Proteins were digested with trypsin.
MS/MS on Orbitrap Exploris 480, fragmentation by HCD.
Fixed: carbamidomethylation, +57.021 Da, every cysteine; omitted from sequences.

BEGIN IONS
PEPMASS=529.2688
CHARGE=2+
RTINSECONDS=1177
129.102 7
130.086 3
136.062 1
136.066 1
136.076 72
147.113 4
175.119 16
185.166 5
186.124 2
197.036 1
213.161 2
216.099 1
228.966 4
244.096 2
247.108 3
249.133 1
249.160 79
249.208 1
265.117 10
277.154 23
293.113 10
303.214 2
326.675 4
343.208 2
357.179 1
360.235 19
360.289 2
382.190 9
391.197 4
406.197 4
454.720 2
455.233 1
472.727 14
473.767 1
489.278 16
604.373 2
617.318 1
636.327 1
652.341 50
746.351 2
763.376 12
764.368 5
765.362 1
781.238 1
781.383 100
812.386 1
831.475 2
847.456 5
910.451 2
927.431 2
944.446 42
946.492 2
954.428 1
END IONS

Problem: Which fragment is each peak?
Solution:
m/z 136.076: Y immonium
m/z 175.119: y1
m/z 186.124: internal GK
m/z 249.160: a2
m/z 265.117: internal YE-CO
m/z 277.154: b2
m/z 293.113: internal YE
m/z 303.214: y2
m/z 326.675: y5^2
m/z 343.208: y3-NH3
m/z 360.235: y3
m/z 382.190: y6-H2O^2
m/z 391.197: y6^2
m/z 406.197: b3
m/z 472.727: y7^2
m/z 489.278: y4
m/z 652.341: y5
m/z 763.376: y6-H2O
m/z 781.383: y6
m/z 944.446: y7

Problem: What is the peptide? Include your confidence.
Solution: LYEYEGKR 0.99

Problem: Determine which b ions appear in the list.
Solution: b2 and b3.

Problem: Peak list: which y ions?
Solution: y1, y2, y3, y4, y5, y6 and y7.

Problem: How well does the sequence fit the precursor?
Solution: Referenced to the computed m/z of 529.2693, the error is -0.9 ppm.